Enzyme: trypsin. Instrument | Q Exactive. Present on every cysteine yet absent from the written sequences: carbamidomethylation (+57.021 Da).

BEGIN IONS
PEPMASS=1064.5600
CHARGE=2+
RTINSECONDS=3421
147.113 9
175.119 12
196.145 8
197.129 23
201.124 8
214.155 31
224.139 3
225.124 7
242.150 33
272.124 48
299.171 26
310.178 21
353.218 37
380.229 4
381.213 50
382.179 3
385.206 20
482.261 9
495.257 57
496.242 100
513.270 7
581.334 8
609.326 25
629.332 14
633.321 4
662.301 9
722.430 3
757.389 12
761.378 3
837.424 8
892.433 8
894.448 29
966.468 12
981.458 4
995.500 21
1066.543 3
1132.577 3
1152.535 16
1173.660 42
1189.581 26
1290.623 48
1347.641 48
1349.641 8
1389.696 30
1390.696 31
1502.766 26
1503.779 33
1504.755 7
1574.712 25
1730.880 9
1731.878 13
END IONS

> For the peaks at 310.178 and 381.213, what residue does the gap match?
Here the gap is 71.035, a match for alanine (A) with its residue mass of 71.037.

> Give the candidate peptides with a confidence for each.
QLGVDILVTGHTHQFTAYK (prob. 99%)

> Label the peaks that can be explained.
147.113 (y1) | 201.124 (int(VT)) | 214.155 (a2) | 224.139 (b2-H2O) | 225.124 (b2-NH3) | 242.150 (b2) | 272.124 (int(GVD)) | 299.171 (b3) | 310.178 (y2) | 380.229 (b4-H2O) | 381.213 (y3) | 385.206 (int(LGVD)) | 482.261 (y4) | 495.257 (b5-H2O) | 496.242 (b5-NH3) | 513.270 (b5) | 609.326 (b6-NH3) | 629.332 (y5) | 757.389 (y6) | 894.448 (y7) | 995.500 (y8) | 1189.581 (y10) | 1290.623 (y11) | 1389.696 (y12) | 1390.696 (y12 13C) | 1502.766 (y13) | 1503.779 (y13 13C) | 1730.880 (y15) | 1731.878 (y15 13C)

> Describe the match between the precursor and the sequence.
We calculate m/z 1064.5629, so the error is -2.7 ppm.

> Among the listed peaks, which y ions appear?
y1, y2, y3, y4, y5, y6, y7, y8, y10, y11, y12, y13 and y15.